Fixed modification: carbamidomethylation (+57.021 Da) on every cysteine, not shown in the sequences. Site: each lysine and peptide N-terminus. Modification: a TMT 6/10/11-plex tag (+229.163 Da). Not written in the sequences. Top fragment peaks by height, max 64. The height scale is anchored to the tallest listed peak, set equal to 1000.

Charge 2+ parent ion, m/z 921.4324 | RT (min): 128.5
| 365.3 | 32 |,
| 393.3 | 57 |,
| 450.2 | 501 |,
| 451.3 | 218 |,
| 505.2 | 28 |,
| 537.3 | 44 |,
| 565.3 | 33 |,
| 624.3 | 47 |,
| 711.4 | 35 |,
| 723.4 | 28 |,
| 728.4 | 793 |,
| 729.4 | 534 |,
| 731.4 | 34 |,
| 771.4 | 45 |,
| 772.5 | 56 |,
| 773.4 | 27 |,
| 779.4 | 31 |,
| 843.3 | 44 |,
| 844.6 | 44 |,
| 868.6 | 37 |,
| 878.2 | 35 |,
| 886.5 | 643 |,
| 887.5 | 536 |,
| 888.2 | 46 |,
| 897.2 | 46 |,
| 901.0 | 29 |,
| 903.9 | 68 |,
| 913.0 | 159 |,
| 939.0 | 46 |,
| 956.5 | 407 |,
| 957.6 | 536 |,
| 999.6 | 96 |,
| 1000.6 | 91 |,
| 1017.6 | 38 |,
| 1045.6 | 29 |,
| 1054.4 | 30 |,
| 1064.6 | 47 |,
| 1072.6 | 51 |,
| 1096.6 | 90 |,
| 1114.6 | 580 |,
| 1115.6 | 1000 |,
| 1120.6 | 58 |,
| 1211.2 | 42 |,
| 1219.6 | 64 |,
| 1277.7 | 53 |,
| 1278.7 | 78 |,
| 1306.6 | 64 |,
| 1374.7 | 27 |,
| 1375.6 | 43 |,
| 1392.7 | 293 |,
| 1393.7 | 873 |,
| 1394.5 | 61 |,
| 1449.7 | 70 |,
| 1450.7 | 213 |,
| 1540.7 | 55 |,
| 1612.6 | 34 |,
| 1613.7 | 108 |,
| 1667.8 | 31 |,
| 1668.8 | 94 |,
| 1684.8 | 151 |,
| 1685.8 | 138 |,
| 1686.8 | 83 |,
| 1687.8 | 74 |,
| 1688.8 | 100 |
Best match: YGSSFDLDYDFQR
Posterior probability: 99%
Modifications: only the fixed ones
Calculated mass: 1840.8471 Da
Mass error: +1.7 ppm
Share of listed intensity explained: 39%
Bonds covered: 10 of 12
Protein match: Isoform C1 of Heterogeneous nuclear ribonucleoproteins C1/C2 (HNRNPC, P07910-2)
Taxon: Homo sapiens
Peak annotations:
365.3,a1
393.3,b1
450.2,y3
537.3,b3
565.3,y4
624.3,b4
711.4,y5-NH3
728.4,y5
771.4,b5
843.3,y6
886.5,b6
956.5,y7
999.6,b7
1054.4,y8-NH3
1096.6,b8-H2O
1114.6,b8
1277.7,b9
1392.7,y11 or b10
1449.7,y12
1667.8,b12

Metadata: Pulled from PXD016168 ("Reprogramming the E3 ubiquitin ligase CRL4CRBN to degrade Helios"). Sampled organism(s): Homo sapiens. Experimental condition: run type: fraction series; strain: Jurkat; material: cells; health: T-cell acute lymphoblastic leukemia cell line; time: 4 hours; tmt channels: vehicle (DMSO) x3, ALV1 1 µM, ALV2 1 µM; fraction: 11. Proteins were cut into peptides with trypsin. Acquisition: CID on Orbitrap Fusion Lumos. Expect fragment mass errors of up to 0.5 m/z.